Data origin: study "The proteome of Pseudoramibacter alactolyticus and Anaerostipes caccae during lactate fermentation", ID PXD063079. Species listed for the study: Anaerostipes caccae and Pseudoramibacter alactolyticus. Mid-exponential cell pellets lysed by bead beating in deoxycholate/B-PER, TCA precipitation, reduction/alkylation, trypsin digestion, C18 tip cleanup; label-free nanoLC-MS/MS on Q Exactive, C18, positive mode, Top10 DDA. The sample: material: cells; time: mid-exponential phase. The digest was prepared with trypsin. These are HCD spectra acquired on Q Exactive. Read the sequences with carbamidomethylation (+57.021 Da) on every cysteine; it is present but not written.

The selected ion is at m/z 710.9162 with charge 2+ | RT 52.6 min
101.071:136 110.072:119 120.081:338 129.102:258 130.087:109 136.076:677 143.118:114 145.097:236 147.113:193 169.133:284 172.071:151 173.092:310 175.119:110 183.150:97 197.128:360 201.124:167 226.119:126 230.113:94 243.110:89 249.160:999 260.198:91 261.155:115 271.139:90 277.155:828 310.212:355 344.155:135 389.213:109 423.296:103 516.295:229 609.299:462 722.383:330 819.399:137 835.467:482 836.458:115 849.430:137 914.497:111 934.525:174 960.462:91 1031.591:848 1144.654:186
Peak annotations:
m/z 147.11: y1 +K
m/z 261.16: y3 +GG
m/z 389.21: y4 +Q
m/z 609.30: y6 +GY
m/z 722.38: y7 +I
m/z 835.47: y8 +L
m/z 934.53: y9 +V
m/z 1031.59: y10 +P
m/z 516.30: y10^2
m/z 277.16: b2 +YI
m/z 129.10: y1-H2O
m/z 130.09: y1-NH3
m/z 249.16: a2
m/z 169.13: internal PV-CO
m/z 197.13: internal PV
m/z 243.11: internal QGG
m/z 310.21: internal LPV
m/z 423.30: internal ILPV
m/z 101.07: imm Q
m/z 136.08: imm Y
First choice: YILPVLIGYQGGK
Assignment confidence: very strong, 99%
PTMs: none; Calculated monoisotopic mass: 1419.8126 Da; Intensity explained: 71%; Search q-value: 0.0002; From protein: Mannitol-specific phosphotransferase enzyme IIA component (mtlA, B0MBD8); Taxon: Anaerostipes caccae; Precursor neutral mass: 1419.818 Da; Order taken from the database: Y1-I2, G8-Y9